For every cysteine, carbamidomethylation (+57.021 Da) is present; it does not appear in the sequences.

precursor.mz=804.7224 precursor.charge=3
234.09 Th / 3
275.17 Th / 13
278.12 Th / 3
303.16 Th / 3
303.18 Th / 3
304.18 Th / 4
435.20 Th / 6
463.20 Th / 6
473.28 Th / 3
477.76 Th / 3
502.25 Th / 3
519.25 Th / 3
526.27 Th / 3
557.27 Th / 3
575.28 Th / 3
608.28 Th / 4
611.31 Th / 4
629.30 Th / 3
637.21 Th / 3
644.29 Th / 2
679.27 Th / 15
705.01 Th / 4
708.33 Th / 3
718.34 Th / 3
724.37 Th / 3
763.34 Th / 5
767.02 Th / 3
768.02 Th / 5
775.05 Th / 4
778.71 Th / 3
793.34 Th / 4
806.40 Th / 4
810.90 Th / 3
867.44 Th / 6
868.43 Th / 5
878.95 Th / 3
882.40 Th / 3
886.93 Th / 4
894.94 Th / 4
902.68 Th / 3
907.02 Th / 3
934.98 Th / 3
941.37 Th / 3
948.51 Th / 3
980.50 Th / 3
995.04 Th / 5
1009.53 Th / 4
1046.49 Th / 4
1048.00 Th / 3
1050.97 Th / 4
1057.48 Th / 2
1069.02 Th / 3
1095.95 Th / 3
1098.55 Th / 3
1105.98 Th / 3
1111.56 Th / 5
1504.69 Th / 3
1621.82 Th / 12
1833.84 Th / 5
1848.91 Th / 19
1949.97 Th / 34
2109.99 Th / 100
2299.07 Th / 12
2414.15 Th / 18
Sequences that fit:
- [Delta:H(2)C(2)]-IYCTDLLNNDLKDSIVCAMK (possible, 40%)
Neutral mass: 2411.145 Da
Explained peaks: 275.17: a2, 303.18: b2, 435.20: a3, 463.20: b3, 526.27: y9²⁺, 608.28: y5, 679.27: b5, 810.90: y14²⁺, 867.44: y15²⁺, 1046.49: y18-H2O²⁺, 1848.91: y16, 1949.97: y17, 2109.99: y18

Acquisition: Species: Mus musculus. The sample was digested using trypsin. Tandem mass spectra were obtained on timsTOF Pro. The peak lists were processed by MaxQuant, which moves fragments of known charge to their 1+ m/z.